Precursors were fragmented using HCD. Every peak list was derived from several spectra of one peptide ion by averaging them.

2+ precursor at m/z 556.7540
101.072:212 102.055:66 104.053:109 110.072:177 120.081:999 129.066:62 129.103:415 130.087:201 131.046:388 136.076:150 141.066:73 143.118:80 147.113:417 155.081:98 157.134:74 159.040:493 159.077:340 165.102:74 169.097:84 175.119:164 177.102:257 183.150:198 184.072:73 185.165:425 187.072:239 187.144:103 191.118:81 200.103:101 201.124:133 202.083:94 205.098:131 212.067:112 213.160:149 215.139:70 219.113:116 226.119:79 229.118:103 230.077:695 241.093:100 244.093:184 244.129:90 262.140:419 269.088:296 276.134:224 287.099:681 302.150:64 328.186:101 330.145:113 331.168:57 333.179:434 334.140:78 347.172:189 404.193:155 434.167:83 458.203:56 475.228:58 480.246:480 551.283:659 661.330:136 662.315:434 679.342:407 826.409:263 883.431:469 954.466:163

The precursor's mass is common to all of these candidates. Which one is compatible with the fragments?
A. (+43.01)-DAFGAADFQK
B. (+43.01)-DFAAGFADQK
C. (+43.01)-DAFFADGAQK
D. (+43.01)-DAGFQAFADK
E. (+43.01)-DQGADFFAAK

(+43.01)-DAGFQAFADK, labeled D. Number of matched b and y ions: 7 for A, 5 for B, 5 for C, 13 for D and 5 for E.

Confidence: 99%
Peak assignments: immonium Q (101.07), immonium F (120.08), int AG (129.07), y1-H2O (129.10), y1-NH3 (130.09), a1 (131.05), y1 (147.11), b1 (159.04), int AD-CO (159.08), int GF-CO (177.10), int AD (187.07), int AF-CO (191.12), int QA (200.10), a2 (202.08), int GF (205.10), b2-H2O (212.07), int AF (219.11), b2 (230.08), y2-H2O (244.13), y2 (262.14), b3-H2O (269.09), int FQ (276.13), b3 (287.10), y6-H2O++ (331.17), y3 (333.18), int FAD (334.14), int FQA (347.17), int AGFQ (404.19), b4 (434.17), y4 (480.25), y5 (551.28), y6-H2O (661.33), y6-NH3 (662.32), y6 (679.34), y7 (826.41), y8 (883.43), y9 (954.47)